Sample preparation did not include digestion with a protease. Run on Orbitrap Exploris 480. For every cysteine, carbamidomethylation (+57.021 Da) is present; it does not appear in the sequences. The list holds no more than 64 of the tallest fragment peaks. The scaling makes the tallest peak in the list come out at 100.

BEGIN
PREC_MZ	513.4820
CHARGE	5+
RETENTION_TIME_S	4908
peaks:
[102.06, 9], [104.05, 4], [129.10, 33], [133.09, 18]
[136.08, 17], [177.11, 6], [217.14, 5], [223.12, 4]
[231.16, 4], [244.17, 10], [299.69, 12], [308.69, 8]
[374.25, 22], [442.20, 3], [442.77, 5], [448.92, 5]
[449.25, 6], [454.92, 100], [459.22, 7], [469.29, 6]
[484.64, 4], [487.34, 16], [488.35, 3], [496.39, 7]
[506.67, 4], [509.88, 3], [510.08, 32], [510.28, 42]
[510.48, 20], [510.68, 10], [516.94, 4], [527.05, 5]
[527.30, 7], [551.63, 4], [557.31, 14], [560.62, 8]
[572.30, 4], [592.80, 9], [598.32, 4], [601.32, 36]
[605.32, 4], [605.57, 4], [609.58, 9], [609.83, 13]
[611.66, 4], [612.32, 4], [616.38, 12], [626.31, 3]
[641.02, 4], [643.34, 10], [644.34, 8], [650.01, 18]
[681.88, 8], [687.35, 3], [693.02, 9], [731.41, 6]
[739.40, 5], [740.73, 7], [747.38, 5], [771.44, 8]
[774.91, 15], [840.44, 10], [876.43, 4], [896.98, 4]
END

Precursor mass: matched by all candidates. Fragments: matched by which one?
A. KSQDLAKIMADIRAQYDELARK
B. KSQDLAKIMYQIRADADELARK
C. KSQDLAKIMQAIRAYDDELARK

A, KSQDLAKIMADIRAQYDELARK. Matched b and y ions stand at 27 for A, 22 for B and 22 for C.

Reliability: near certain
Explained peaks:
454.92  y11^3
510.28  precursor-NH3^5 iso1
601.32  b11^2
129.10  y1-H2O
510.08  precursor-NH3^5
374.25  y3
510.48  precursor-NH3^5 iso2
650.01  b17^3
136.08  imm Y
487.34  y4
774.91  y13^2
557.31  b15^3
299.69  y5-H2O^2
616.38  y5
244.17  y4^2
510.68  precursor-NH3^5 iso3
840.44  y14^2
643.34  b6
592.80  b11-NH3^2
102.06  imm E
693.02  b18^3
681.88  y11^2
560.62  y14^3
308.69  y5^2
771.44  b7
740.73  y19^3
459.22  b4
731.41  y6
469.29  int IRAQ
442.77  b8^2
739.40  y12^2
641.02  y16^3
598.32  y15^3
104.05  imm M
896.98  y15^2
516.94  y13^3
611.66  b16^3
572.30  b5
442.20  b4-NH3
626.31  b6-NH3